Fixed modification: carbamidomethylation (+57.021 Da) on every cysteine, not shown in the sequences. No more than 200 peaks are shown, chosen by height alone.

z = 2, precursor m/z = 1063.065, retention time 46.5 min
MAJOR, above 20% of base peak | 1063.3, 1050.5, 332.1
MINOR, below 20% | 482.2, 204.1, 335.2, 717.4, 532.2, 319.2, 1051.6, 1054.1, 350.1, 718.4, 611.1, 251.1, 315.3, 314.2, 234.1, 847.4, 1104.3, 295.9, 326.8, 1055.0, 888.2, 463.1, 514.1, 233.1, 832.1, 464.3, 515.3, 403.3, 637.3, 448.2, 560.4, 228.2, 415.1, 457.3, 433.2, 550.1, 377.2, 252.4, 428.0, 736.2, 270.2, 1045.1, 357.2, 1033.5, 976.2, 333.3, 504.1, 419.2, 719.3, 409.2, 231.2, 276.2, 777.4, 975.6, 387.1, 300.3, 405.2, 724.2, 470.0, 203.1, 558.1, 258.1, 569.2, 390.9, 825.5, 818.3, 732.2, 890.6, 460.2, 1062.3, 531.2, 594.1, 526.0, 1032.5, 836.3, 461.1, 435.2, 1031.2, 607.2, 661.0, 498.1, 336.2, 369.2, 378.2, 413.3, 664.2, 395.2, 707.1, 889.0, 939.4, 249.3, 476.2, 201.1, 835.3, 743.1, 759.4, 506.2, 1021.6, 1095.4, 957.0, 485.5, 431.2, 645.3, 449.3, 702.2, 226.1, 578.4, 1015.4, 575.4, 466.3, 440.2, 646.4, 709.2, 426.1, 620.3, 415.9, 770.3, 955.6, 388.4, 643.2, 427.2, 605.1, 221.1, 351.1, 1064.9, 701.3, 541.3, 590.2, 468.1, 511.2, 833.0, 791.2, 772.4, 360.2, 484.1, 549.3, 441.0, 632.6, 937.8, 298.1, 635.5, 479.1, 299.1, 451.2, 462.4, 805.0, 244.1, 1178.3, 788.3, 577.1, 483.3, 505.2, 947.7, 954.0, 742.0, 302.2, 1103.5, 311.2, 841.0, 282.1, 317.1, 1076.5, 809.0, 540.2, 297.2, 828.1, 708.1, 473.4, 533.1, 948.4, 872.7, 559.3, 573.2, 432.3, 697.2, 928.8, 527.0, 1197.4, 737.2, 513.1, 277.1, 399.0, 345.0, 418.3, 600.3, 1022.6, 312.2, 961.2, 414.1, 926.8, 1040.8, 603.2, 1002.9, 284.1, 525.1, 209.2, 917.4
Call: YSVLSLNLGKPQTLEYDGK - 99%
Mods: none
Elemental formula: C96H153N23O31
Theoretical neutral mass: 2124.1103 Da
Cleavages seen: 13 of 18
Neutral mass: 2124.115 Da
Order not shown by the fragments: Y1-S2, L6-N7, G9-K10, P11-Q12, G18-K19
Assigned peaks: [(204.1, "y2+"), (233.1, "b2-H2O+"), (251.1, "b2+"), (319.2, "y3+"), (332.1, "b3-H2O+"), (350.1, "b3+"), (351.1, "b3+ isotope"), (435.2, "a4+"), (463.1, "b4+"), (482.2, "y4+"), (483.3, "y4+ isotope"), (532.2, "b5-H2O+"), (533.1, "b5-H2O+ isotope"), (550.1, "b5+"), (611.1, "y5+"), (645.3, "b6-H2O+"), (724.2, "y6+"), (759.4, "b7-H2O+"), (777.4, "b7+"), (825.5, "y7+"), (890.6, "b8+"), (1050.5, "y9+"), (1051.6, "y9+ isotope"), (1054.1, "parent-H2O++")]

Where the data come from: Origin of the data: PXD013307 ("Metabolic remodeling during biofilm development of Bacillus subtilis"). Source species: Bacillus subtilis subsp. subtilis NCIB 3610 = ATCC 6051 = DSM 10. Sample conditions: strain: NCIB 3610; material: pellicle biofilm cells; time: 28 h. Digestion was done with trypsin. Precursor fragmentation: HCD. Fragments were measured at unit resolution, so match them within 0.5 m/z.